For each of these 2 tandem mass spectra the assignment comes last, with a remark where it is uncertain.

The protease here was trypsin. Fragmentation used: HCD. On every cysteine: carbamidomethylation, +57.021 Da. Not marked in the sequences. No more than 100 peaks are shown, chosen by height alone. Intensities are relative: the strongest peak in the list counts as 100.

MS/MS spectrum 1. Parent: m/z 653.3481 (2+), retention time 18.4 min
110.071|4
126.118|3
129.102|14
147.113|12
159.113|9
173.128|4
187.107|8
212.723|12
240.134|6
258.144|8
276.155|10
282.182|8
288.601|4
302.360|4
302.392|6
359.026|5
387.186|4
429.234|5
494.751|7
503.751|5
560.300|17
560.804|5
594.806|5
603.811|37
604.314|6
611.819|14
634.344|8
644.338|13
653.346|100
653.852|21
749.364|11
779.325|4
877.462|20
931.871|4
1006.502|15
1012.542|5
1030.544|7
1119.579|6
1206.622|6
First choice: VSLEKDTKEEK
Estimated confidence: 0.90
Calculated mass: 1304.6824 Da
Residues the ladder does not order: T7-E9
Annotated peaks: y1-H2O 129.10, y1 147.11, a2 159.11, b2 187.11, y2-H2O 258.14, y2 276.16, b3-H2O 282.18, y3-H2O 387.19, b4 429.23, y8-H2O++ 494.75, y8++ 503.75, y9++ 560.30, y9++ 13C 560.80, y10-H2O++ 594.81, y10++ 603.81, y10++ 13C 604.31, y5 634.34, prec-H2O++ 644.34, prec++ 653.35, prec++ 13C 653.85, y6 749.36, y7 877.46, y8 1006.50, b9-H2O 1012.54, b9 1030.54, y9 1119.58, y10 1206.62

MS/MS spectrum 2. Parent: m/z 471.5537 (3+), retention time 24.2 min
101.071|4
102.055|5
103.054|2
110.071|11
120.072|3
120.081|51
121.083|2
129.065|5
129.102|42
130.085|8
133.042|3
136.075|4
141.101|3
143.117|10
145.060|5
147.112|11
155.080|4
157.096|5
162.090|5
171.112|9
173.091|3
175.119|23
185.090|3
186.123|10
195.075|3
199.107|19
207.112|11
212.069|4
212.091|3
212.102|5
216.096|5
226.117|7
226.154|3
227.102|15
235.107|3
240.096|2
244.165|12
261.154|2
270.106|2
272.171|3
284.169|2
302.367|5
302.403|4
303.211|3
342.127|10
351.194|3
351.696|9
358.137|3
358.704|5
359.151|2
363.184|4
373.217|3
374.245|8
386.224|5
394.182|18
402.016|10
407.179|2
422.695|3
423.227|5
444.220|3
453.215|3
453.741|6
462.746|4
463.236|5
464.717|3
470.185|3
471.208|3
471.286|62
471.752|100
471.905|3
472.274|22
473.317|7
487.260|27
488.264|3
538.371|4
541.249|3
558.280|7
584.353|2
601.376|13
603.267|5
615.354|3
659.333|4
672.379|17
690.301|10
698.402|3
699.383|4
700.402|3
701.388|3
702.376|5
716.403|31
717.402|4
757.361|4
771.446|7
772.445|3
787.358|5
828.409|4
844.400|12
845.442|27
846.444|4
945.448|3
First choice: EHGDEEPMLVTR
Estimated confidence: 0.35
Alternative assignments: something unlisted - 0.65
Annotated peaks: a1 102.06, imm H 110.07, y1 175.12, y6++ 358.70, y7++ 423.23, y6-H2O 698.40, y6-NH3 699.38, y6 716.40, y6 13C 717.40, y7-NH3 828.41, y7 845.44, y7 13C 846.44